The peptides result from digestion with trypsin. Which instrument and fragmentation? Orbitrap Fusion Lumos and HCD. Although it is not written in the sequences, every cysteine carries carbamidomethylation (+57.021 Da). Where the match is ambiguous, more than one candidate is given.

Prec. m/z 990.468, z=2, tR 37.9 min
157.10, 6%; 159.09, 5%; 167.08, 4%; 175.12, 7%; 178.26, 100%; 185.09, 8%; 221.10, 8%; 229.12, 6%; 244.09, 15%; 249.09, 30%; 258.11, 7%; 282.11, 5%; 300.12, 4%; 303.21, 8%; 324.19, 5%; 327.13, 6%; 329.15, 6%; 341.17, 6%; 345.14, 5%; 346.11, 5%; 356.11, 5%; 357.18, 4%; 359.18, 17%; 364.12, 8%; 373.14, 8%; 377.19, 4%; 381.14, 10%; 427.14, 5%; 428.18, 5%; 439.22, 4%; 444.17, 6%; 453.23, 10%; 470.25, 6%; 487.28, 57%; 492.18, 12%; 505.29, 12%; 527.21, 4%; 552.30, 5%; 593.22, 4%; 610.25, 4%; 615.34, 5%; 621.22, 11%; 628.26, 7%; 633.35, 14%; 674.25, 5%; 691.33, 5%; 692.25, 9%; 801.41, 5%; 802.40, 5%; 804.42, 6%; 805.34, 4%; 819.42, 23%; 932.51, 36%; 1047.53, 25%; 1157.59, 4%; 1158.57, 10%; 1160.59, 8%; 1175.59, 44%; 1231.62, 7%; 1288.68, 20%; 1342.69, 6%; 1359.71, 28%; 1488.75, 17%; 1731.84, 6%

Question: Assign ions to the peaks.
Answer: 159.09 imm W, 185.09 b2-CH4SO, 221.10 a2, 229.12 int(DL), 244.09 int(DQ), 249.09 b2, 258.11 int(QE), 300.12 b3-CH4SO, 303.21 y2, 327.13 int(TDQ-H2O), 329.15 int(QEA), 345.14 int(TDQ), 346.11 b3-H2O, 357.18 int(IQD), 359.18 int(W(+15.99)R), 364.12 b3, 373.14 int(DQE), 428.18 b4-CH4SO, 444.17 int(DQEA), 487.28 y3-H2O, 492.18 b4, 505.29 y3, 593.22 a5, 615.34 y4-H2O, 621.22 b5, 628.26 b6-CH4SO, 633.35 y4, 674.25 b6-H2O, 692.25 b6, 802.40 y5-NH3, 805.34 b7, 819.42 y5, 932.51 y6, 1047.53 y7, 1157.59 y8-H2O, 1158.57 y8-NH3, 1175.59 y8, 1288.68 y9, 1342.69 y10-NH3, 1359.71 y10, 1488.75 y11, 1731.84 y13

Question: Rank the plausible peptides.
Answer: M(+15.99)TDQEAIQDLWQW(+15.99)RK - 90%